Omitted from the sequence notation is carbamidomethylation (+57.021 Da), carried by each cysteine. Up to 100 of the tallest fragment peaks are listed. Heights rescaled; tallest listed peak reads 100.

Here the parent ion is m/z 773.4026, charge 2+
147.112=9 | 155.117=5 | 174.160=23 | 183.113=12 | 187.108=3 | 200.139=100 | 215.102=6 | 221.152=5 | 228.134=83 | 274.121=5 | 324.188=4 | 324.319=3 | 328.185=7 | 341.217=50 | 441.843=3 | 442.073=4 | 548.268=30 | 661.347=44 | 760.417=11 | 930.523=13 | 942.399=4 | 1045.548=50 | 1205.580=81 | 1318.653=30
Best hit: NLICN(+0.98)GLVLASDGAK
How sure: firm, 99%
Monoisotopic mass: 1544.7868 Da
Intensity explained: 87%
Cleavages seen: 8 of 14
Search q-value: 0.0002
Taxon: Caenorhabditis elegans
Measured neutral mass: 1544.791 Da
Fragment ions: 200.139 is a2+; 228.134 is b2+; 1205.580 is y12+; 341.217 is b3+; 1045.548 is y11+; 661.347 is y7+; 548.268 is y6+; 1318.653 is y13+; 930.523 is y10+; 760.417 is y8+; 147.112 is y1+; 274.121 is int(IC); 324.188 is b3-NH3+

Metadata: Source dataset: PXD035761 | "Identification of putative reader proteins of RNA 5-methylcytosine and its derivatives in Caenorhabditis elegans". Sample species: Caenorhabditis elegans. Sample conditions: material: whole worm lysate, RNA bait pulldown; time: gravid adult; medium: NGM plates with E. coli HB101. The digesting enzyme was trypsin. The spectra were recorded on Q Exactive. The software merged each recognised isotope cluster into one peak at charge 1.